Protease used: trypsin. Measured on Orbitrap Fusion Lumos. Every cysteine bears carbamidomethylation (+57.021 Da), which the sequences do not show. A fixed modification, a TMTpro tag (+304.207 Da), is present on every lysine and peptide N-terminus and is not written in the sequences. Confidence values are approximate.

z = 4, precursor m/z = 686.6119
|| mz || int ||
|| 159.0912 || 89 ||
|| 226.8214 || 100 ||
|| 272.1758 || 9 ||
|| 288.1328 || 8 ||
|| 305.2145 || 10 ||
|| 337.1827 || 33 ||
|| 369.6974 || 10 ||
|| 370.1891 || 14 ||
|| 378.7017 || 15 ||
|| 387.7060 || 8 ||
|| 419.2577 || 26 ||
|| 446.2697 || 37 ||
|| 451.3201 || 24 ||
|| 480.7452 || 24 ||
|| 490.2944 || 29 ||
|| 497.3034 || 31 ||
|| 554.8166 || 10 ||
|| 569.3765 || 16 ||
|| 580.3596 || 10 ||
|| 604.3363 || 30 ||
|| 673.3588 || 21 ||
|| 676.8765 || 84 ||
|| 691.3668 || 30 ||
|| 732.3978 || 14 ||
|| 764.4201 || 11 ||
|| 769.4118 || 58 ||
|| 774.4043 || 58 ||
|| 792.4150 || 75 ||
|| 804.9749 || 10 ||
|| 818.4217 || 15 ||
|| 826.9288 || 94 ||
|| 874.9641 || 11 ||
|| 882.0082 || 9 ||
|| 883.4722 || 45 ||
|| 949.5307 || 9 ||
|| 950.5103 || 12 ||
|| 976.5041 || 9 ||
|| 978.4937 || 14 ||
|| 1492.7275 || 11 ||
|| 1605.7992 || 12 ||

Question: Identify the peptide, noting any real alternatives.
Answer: NANSTWLN(deam)GQPFDKDLSAR [very high]

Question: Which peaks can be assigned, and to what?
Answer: 159.0912: W immonium; 288.1328: internal-TW; 305.2145: tag ion; 419.2577: b1; 446.2697: y4; 490.2944: b2; 497.3034: y6++; 554.8166: y7++; 604.3363: b3; 673.3588: b4-H2O; 676.8765: y9++; 691.3668: b4; 732.3978: y10-NH3++; 764.4201: a5; 769.4118: y11++; 774.4043: b5-H2O; 792.4150: b5; 818.4217: y12-NH3++; 826.9288: y12++; 874.9641: y13-NH3++; 883.4722: y13++; 976.5041: y14++; 978.4937: b6

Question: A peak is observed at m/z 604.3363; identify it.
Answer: m/z 604.3363 = b3; the first 3 residues (NAN), charge 1+.

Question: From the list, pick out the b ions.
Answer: b1, b2, b3, b4, b5 and b6.